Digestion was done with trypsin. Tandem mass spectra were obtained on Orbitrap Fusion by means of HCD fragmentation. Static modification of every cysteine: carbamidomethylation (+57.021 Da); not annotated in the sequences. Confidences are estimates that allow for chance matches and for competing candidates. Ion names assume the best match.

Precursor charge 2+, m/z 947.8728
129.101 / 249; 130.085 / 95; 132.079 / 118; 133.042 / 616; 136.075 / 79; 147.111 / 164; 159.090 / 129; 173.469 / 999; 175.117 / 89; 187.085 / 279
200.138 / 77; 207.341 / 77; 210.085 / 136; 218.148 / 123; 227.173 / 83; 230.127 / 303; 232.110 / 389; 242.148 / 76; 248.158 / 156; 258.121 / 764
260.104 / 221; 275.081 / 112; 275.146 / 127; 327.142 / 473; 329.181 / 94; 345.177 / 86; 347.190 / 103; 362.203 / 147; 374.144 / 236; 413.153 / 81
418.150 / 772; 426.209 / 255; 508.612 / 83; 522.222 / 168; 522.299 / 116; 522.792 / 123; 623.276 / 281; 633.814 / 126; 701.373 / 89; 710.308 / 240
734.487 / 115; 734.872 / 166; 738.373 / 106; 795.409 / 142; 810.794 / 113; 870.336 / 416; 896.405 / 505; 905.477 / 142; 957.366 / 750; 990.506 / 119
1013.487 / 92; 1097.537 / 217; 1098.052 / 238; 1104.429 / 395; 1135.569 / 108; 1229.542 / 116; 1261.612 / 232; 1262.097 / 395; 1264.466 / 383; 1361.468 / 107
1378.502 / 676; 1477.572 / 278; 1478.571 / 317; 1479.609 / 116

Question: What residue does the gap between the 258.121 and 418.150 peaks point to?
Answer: Measured gap 160.029 versus residue mass 160.031: a match to cysteine (C) with carbamidomethylation.

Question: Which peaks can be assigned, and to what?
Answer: 147.111 -> y1 +K, 248.158 -> y2 +T, 362.203 -> y3 +N, 623.276 -> y5 +TC, 710.308 -> y6 +S, 870.336 -> y7 +C, 957.366 -> y8 +S, 1104.429 -> y9 +F, 1264.466 -> y10 +C, 1378.502 -> y11 +N, 1477.572 -> y12 +V, 258.121 -> b2 +AW, 418.150 -> b3 +C, 129.101 -> y1-H2O, 130.085 -> y1-NH3, 345.177 -> y3-NH3, 1361.468 -> y11-NH3, 810.794 -> y13-NH3++, 230.127 -> a2, 232.110 -> CV-CO internal, 260.104 -> CV internal, 275.081 -> NC internal, 374.144 -> CVN internal, 133.042 -> C(cam) immonium, 159.090 -> W immonium, 1478.571 -> y12 isotope

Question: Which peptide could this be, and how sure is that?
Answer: AWCVNCFSCSTCNTK, 99%

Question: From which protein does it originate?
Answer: LIM domain-containing protein (H4Q32_023293, A0ABQ8M878), residues 261 to 275; the same sequence is also encoded elsewhere (other genes: 1).